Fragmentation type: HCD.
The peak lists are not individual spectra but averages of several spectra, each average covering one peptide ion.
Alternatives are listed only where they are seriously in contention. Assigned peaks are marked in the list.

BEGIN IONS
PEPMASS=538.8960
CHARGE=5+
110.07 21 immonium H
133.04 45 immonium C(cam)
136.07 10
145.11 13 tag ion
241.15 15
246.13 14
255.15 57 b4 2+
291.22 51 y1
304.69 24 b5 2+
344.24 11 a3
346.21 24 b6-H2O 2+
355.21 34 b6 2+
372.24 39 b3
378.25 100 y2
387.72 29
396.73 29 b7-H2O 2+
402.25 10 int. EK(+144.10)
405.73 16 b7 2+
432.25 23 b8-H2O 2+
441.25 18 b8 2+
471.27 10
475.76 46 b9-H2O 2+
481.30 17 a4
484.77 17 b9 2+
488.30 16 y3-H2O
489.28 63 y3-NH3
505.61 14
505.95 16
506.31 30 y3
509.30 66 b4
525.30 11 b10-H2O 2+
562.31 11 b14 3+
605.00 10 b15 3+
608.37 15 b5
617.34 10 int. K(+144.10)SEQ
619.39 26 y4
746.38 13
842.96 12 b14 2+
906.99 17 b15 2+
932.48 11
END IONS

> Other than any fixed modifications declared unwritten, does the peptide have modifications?
Yes, the peptide has an iTRAQ 4-plex tag on the N-terminus, an iTRAQ 4-plex tag on K12, carbamidomethylation on C17 and an iTRAQ 4-plex tag on K21.

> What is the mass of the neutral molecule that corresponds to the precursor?
2689.444 Da, which is the difference m/z − 1.00728 multiplied by 5.

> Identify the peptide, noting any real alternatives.
(+144.10)-AGVHVTTASVEK(+144.10)SEQVC(+57.02)LQSK(+144.10)
Certainty: firm, 99%

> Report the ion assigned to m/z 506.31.
m/z: 506.31 | Ion: y3 | Description: the last 3 residues (QSK), charge 1+

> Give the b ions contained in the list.
b3, b4, b5, b6, b7, b8, b9, b14 and b15.

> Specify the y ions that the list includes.
y1, y2, y3 and y4.